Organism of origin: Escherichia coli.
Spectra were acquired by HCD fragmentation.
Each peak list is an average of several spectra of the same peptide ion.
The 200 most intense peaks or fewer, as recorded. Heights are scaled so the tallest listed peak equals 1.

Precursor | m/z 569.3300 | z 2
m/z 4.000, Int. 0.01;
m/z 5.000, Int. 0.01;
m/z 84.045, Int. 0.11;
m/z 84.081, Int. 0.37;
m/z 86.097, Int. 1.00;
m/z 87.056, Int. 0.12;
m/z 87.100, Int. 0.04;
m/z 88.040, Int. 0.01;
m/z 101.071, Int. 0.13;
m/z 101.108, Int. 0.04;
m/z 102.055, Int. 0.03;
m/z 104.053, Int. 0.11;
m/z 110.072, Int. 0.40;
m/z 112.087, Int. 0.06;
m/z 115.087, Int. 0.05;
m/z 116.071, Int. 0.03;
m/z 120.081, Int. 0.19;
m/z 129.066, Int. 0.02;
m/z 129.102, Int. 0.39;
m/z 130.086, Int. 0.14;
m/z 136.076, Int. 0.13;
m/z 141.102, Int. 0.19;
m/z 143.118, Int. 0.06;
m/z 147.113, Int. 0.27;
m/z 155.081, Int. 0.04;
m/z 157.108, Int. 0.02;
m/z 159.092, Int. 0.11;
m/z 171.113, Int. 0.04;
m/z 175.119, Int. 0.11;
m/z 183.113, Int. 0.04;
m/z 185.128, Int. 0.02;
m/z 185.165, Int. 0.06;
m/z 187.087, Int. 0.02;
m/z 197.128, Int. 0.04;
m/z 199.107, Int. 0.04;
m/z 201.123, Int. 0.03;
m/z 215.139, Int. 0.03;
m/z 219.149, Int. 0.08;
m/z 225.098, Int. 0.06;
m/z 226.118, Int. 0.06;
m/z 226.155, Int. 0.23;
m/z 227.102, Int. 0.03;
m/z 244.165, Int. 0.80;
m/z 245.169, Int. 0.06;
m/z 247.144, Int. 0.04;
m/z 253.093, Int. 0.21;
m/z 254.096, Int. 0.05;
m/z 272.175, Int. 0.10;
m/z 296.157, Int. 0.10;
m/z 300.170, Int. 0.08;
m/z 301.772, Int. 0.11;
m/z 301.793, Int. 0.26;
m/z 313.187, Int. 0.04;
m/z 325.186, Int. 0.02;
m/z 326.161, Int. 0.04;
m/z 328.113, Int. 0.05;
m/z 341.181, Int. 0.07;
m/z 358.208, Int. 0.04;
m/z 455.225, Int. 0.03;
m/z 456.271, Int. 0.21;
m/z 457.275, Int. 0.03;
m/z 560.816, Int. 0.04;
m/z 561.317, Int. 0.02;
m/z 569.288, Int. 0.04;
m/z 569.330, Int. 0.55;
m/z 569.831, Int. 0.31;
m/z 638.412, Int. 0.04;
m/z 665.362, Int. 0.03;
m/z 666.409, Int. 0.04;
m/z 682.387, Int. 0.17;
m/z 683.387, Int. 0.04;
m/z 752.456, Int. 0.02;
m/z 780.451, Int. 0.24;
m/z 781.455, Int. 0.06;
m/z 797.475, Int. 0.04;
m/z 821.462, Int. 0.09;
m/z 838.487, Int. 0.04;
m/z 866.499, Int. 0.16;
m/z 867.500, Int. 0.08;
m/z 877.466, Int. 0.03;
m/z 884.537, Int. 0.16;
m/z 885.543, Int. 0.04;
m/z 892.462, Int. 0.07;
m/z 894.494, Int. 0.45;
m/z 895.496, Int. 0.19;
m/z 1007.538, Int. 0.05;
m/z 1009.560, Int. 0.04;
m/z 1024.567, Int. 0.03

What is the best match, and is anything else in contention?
{"IWRPLNNPK": "very strong, 99%"}

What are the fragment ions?
86.097 [immonium L/I] | 244.165 [y2] | 569.330 [prec++] | 894.494 [b7] | 129.102 [y1-H2O] | 84.081 [immonium K-NH3] | 569.831 [prec++ isotope] | 147.113 [y1] | 780.451 [b6] | 226.155 [y2-H2O] | 456.271 [b3] | 895.496 [b7 isotope] | 682.387 [y6] | 866.499 [a7] | 130.086 [y1-NH3] | 87.056 [immonium N] | 159.092 [immonium W] | 272.175 [a2] | 821.462 [y7-NH3] | 867.500 [a7 isotope] | 300.170 [b2] | 341.181 [y3-NH3] | 781.455 [b6 isotope] | 245.169 [y2 isotope] | 112.087 [immonium R-NH3] | 1007.538 [y8-NH3] | 560.816 [prec-NH3++] | 101.108 [immonium K] | 666.409 [b5] | 358.208 [y3] | 838.487 [y7] | 638.412 [a5] | 683.387 [y6 isotope] | 87.100 [immonium L/I isotope] | 1024.567 [y8] | 457.275 [b3 isotope] | 455.225 [y4-NH3] | 877.466 [b7-NH3] | 665.362 [y6-NH3] | 561.317 [prec-NH3++ isotope] | 752.456 [a6] | 325.186 [internal PLN]

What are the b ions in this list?
b2, b3, b5, b6 and b7.